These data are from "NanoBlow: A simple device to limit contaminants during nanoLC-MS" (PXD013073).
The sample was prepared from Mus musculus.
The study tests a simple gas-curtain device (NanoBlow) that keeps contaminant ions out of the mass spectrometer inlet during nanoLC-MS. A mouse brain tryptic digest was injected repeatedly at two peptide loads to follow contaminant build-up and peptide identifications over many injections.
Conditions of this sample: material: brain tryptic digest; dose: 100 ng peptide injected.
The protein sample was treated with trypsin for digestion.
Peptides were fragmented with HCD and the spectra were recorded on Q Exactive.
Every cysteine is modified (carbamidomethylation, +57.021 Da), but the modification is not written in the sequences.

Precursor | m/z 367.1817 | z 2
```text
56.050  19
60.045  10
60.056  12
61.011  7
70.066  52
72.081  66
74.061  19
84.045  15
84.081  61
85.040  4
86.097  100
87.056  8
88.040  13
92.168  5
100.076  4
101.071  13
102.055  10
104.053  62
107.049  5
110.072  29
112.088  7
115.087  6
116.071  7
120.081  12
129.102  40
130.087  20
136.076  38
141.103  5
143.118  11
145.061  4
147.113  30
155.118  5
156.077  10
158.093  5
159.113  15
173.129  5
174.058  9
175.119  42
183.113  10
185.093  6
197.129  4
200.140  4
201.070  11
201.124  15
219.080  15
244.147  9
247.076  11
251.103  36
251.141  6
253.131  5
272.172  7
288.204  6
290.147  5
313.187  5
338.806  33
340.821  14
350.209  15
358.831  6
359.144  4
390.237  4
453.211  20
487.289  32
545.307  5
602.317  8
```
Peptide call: MDPSGVK
Match confidence: 0.95
Not ruled out: -
Calculated monoisotopic mass: 732.3476 Da; Precursor error: +1.7 ppm; Bond coverage: 4 of 6; Precursor neutral mass: 732.349 Da
Annotation: immonium V = 72.08, immonium M = 104.05, immonium K-NH3 = 84.08, immonium P = 70.07, y1-H2O = 129.10, y5 = 487.29, y1 = 147.11, y1-NH3 = 130.09, a2 = 219.08, immonium D = 88.04, b2 = 247.08, immonium S = 60.05, y5²⁺ = 244.15, y6 = 602.32, y4 = 390.24